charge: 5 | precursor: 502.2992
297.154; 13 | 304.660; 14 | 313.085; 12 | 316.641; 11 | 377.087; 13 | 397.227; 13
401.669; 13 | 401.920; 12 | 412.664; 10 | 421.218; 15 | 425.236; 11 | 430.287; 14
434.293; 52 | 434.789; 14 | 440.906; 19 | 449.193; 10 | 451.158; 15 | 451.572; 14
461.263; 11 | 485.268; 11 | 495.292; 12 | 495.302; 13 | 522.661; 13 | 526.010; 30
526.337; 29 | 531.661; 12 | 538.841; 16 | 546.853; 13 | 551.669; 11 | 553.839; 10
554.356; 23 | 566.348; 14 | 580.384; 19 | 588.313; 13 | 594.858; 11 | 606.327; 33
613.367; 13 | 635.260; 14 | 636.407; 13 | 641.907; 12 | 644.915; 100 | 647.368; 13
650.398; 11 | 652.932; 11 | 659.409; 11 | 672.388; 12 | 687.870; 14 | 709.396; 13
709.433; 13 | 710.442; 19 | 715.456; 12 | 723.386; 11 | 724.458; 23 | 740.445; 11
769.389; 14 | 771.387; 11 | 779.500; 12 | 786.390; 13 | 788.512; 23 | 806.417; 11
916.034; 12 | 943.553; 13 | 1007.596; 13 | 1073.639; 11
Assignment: KYVSQYYPKLRVDIRPQLLK - 60% / none of these - 40%
Ions assigned:
297.154; 13 ? | 304.660; 14 ? | 313.085; 12 ? | 316.641; 11 ? | 377.087; 13 ? | 397.227; 13 ?
401.669; 13 ? | 401.920; 12 ? | 412.664; 10 ? | 421.218; 15 ? | 425.236; 11 ? | 430.287; 14 ?
434.293; 52 y7++ | 434.789; 14 ? | 440.906; 19 ? | 449.193; 10 ? | 451.158; 15 ? | 451.572; 14 ?
461.263; 11 ? | 485.268; 11 ? | 495.292; 12 ? | 495.302; 13 ? | 522.661; 13 ? | 526.010; 30 y13+++
526.337; 29 ? | 531.661; 12 ? | 538.841; 16 ? | 546.853; 13 ? | 551.669; 11 ? | 553.839; 10 ?
554.356; 23 ? | 566.348; 14 ? | 580.384; 19 ? | 588.313; 13 b5-H2O | 594.858; 11 ? | 606.327; 33 b5
613.367; 13 ? | 635.260; 14 ? | 636.407; 13 ? | 641.907; 12 ? | 644.915; 100 ? | 647.368; 13 ?
650.398; 11 ? | 652.932; 11 ? | 659.409; 11 ? | 672.388; 12 ? | 687.870; 14 ? | 709.396; 13 ?
709.433; 13 ? | 710.442; 19 ? | 715.456; 12 ? | 723.386; 11 ? | 724.458; 23 ? | 740.445; 11 ?
769.389; 14 b6 | 771.387; 11 ? | 779.500; 12 y13-H2O++ | 786.390; 13 ? | 788.512; 23 y13++ | 806.417; 11 ?
916.034; 12 ? | 943.553; 13 ? | 1007.596; 13 ? | 1073.639; 11 ?

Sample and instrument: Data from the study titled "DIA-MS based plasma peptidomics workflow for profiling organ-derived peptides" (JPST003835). Sample from Mus musculus. Recorded for this sample: material: cerebellum; extract: endogenous peptide extract. The peptides were measured without protease digestion. Acquired on timsTOF HT.